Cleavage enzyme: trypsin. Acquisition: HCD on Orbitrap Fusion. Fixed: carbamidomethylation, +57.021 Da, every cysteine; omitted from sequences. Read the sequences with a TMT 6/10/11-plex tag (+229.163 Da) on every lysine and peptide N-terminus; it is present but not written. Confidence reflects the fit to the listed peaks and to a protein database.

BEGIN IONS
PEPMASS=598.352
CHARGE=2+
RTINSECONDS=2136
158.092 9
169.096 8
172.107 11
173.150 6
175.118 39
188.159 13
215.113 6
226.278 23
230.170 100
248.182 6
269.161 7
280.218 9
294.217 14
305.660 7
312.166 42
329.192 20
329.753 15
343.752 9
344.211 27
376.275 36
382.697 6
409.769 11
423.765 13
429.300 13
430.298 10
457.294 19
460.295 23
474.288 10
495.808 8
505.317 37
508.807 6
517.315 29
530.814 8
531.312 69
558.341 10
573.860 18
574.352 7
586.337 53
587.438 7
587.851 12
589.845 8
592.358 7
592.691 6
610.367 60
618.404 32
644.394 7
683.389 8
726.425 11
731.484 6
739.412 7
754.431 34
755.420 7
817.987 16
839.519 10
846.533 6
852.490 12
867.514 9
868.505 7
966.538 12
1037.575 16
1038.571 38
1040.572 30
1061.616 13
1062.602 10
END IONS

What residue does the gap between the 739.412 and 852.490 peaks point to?
A residue mass of 113.084, that of leucine or isoleucine (L/I), matches the observed gap of 113.078.

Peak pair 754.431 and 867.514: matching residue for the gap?
A residue mass of 113.084, that of leucine or isoleucine (L/I), matches the observed gap of 113.083.

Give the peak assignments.
175.12 = y1, 329.19 = y3, 610.37 = y6, 739.41 = y7, 852.49 = y8, 344.21 = b1, 457.29 = b2, 586.34 = b3, 683.39 = b4, 754.43 = b5, 867.51 = b6, 158.09 = y1-NH3, 215.11 = y2-NH3, 312.17 = y3-NH3, 429.30 = a2, 558.34 = a3, 839.52 = a6, 589.85 = precursor-NH3++, 230.17 = whole tag

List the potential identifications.
  NLEPALPGR (prob. 0.99)

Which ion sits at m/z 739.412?
mz=739.412; ion=y7; description=the last 7 residues (EPALPGR), charge 1+

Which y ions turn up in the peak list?
y1, y3, y6, y7 and y8.

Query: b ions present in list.
b1, b2, b3, b4, b5 and b6.

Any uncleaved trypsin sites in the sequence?
None present.